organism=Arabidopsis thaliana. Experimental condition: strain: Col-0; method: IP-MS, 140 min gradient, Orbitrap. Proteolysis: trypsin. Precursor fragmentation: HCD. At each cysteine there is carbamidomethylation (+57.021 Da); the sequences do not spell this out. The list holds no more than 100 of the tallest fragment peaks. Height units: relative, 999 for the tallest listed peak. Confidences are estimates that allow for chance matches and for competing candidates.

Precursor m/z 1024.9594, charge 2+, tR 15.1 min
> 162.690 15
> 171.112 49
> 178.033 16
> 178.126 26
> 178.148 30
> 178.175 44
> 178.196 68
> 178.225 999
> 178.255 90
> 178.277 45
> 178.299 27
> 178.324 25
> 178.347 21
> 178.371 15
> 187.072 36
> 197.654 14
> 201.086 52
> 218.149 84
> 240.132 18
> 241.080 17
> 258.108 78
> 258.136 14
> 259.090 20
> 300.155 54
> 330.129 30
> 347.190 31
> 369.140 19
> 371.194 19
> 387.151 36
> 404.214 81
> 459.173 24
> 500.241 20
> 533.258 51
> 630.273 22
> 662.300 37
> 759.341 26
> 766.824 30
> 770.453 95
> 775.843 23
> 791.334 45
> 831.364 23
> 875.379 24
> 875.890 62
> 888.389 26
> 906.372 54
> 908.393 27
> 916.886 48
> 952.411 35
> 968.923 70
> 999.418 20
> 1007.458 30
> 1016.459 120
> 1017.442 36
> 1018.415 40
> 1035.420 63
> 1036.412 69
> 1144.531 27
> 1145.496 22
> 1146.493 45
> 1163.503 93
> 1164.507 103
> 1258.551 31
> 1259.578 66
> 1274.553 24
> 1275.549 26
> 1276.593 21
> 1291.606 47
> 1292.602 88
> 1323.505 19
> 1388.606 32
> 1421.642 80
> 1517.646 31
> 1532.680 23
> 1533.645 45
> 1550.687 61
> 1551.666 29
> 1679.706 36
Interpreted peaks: 1016.46 precursor-NH3++, 1164.51 y10 isotope, 1163.50 y10, 218.15 y2, 404.21 y4, 258.11 internal GEA, 1035.42 y9, 906.37 y8, 300.16 b3, 533.26 y5, 171.11 b2, 1291.61 y11, 1146.49 y10-NH3, 791.33 y7, 662.30 y6, 387.15 internal GEAE, 347.19 y3, 330.13 internal EAE, 766.82 y13-NH3++, 1275.55 y11-NH3 isotope, 459.17 internal EAEE, 1274.55 y11-NH3, 875.38 y15++, 1532.68 y13-NH3, 831.36 y14-NH3++, 1145.50 y10-H2O, 500.24 b5, 371.19 b4
First choice: IGEAEEEKKEDEEEGEAK (prob. 0.99)
PTMs: none; Formula: C83H133N21O39; Calculated mass: 2047.9070 Da; Error: -1.3 ppm; Precursor neutral mass: 2047.904 Da